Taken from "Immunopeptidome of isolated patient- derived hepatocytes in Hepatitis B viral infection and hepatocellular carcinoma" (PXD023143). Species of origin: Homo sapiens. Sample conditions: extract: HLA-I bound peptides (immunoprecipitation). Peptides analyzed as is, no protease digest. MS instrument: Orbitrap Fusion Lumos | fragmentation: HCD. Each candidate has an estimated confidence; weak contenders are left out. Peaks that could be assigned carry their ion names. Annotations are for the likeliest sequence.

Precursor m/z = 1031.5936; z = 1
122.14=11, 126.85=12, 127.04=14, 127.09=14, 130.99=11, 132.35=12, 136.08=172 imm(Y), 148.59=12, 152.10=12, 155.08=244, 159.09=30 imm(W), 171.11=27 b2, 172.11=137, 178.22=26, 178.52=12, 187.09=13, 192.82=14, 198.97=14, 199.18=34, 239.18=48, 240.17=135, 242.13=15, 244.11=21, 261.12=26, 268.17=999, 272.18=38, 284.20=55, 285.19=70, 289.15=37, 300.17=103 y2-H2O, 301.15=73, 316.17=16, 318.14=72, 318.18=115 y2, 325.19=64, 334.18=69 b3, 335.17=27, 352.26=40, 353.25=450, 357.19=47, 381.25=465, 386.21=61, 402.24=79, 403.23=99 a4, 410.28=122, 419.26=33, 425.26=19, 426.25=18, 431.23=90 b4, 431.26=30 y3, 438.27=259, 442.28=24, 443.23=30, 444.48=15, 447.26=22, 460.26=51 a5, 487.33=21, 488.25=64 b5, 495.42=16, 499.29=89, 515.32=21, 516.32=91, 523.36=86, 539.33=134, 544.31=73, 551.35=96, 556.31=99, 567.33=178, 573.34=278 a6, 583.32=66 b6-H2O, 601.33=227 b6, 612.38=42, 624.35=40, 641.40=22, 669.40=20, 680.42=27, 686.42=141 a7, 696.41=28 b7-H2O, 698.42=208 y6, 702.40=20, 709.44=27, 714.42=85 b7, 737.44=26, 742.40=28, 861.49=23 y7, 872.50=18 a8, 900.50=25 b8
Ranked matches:
  GLYPGLIWL: high
Modifications: none | Molecular formula: C53H78N10O11 | Theoretical neutral mass: 1030.5852 Da | Share of listed intensity explained: 28% | Backbone bonds with an ion: 7 of 8 | Neutral mass: 1030.586 Da | Residues whose order the peaks leave open: G1-L2